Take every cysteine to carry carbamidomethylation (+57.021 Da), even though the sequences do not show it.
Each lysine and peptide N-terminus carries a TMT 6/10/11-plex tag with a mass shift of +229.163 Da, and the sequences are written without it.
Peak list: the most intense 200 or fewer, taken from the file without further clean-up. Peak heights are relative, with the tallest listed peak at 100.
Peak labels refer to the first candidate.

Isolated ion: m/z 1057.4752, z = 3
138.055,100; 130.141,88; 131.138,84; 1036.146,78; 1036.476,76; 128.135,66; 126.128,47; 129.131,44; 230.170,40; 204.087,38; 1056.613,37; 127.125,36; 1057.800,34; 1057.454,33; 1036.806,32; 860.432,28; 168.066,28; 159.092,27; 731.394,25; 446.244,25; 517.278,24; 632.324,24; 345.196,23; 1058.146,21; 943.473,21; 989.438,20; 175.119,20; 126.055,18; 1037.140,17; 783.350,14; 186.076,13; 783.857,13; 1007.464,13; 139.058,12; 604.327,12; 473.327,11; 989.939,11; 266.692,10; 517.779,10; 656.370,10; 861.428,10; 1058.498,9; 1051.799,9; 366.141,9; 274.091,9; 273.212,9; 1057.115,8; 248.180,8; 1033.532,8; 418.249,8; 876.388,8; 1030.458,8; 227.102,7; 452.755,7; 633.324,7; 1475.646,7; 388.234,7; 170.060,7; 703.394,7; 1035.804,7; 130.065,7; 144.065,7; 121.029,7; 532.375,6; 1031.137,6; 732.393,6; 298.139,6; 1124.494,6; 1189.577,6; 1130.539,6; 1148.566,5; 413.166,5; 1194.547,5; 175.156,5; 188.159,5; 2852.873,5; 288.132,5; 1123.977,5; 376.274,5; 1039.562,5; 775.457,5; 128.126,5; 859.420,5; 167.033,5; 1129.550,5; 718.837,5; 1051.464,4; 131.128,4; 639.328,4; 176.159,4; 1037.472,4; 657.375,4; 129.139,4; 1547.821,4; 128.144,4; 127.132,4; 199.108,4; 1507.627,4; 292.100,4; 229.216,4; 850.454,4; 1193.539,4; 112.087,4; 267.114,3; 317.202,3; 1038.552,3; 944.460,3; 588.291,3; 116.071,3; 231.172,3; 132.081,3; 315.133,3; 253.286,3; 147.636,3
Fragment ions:
y1	175.12
y2	532.38
y2++	266.69
y4	775.46
y4++	388.23
y5++	452.76
y6	1033.53
y6++	517.28
y7	1148.57
y9++	718.84
y10++	783.35
y12++	876.39
y14++	989.44
b1	345.20
b2	446.24
b3	632.32
b4	731.39
b5	860.43
b6	1007.46
b7	1193.54
b6-CH4SO	943.47
b7-CH4SO	1129.55
a1	317.20
a2	418.25
a3	604.33
a4	703.39
parent-CH4SO+++	1036.15
parent-H2O+++	1051.46
internal PEA	298.14
internal PEAD	413.17
imm(R-NH3)	112.09
imm(W)	159.09
intact tag	230.17
reporter ion	126.13
reporter ion	127.13
reporter ion	127.13
reporter ion	128.13
reporter ion	128.14
reporter ion	129.13
reporter ion	129.14
reporter ion	130.14
reporter ion	131.14
intact tag isotope	231.17
y6++ isotope	517.78
b3 isotope	633.32
b4 isotope	732.39
y10++ isotope	783.86
b5 isotope	861.43
y14++ isotope	989.94
parent-CH4SO+++ isotope	1036.48
parent-CH4SO+++ 2nd isotope	1036.81
parent-CH4SO+++ 3rd isotope	1037.14
parent-H2O+++ isotope	1051.80
Leading candidate: DTWVEM[+15.9949]WPEADECQDEENEKR, probability 0.99
Modifications: oxidation on M6; Monoisotopic mass: 3169.4010 Da; Mass error: +0.9 ppm; Matched intensity: 64%; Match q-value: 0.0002; Protein: Complement C3 (C3, A0A8C0NYP3); Protein positions: 1675-1695; Protein's organism: Canis lupus

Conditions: This one is from Canis lupus familiaris. Sample conditions: material: blood plasma. Protein digestion was performed with trypsin. The instrument was Q Exactive Plus.